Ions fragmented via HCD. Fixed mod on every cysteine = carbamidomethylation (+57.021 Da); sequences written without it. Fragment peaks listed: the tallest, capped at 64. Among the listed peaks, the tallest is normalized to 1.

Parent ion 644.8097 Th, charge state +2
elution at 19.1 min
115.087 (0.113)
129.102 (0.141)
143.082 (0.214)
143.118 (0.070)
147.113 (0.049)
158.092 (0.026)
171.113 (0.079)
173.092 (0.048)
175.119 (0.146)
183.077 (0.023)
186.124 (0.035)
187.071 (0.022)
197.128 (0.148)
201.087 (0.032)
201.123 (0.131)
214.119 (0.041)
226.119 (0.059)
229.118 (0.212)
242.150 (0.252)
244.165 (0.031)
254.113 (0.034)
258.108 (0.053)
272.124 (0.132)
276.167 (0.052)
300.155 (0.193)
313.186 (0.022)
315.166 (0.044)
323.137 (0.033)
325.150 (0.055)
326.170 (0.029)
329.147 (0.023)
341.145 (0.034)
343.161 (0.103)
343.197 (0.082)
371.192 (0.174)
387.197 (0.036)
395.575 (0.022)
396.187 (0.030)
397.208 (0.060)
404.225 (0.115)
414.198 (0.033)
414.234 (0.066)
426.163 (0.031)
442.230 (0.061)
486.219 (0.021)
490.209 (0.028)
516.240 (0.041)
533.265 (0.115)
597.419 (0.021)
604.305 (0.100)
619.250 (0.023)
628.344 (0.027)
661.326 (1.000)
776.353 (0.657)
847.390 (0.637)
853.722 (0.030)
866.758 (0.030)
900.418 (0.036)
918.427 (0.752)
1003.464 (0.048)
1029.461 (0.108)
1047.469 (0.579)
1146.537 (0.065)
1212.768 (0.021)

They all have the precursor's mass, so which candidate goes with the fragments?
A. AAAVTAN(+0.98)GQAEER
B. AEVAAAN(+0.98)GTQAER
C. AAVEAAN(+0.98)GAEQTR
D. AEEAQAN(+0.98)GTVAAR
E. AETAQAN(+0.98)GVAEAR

The answer is C, AAVEAAN(+0.98)GAEQTR. The counts of b and y ions that match are 6 for A, 10 for B, 15 for C, 2 for D and 2 for E.

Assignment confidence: 0.99
Annotated peaks:
- 115.09: a_2
- 143.08: b_2
- 143.12: int AV-CO
- 158.09: y_1-NH3
- 171.11: int AV
- 173.09: int EA-CO
- 175.12: y_1
- 183.08: int EA-H2O
- 187.07: int AN(+0.98)
- 201.09: int EA
- 201.12: int VE-CO
- 229.12: int VE
- 242.15: b_3
- 254.11: int EAA-H2O
- 258.11: int EQ
- 272.12: int EAA
- 276.17: y_2
- 300.16: int AVE
- 329.15: int AEQ
- 343.20: a_4
- 371.19: b_4
- 387.20: y_3-NH3
- 404.23: y_3
- 414.23: a_5
- 442.23: b_5
- 516.24: y_4-NH3
- 533.27: y_4
- 604.31: y_5
- 661.33: y_6
- 776.35: y_7
- 847.39: y_8
- 900.42: y_9-H2O
- 918.43: y_9
- 1029.46: y_10-H2O
- 1047.47: y_10
- 1146.54: y_11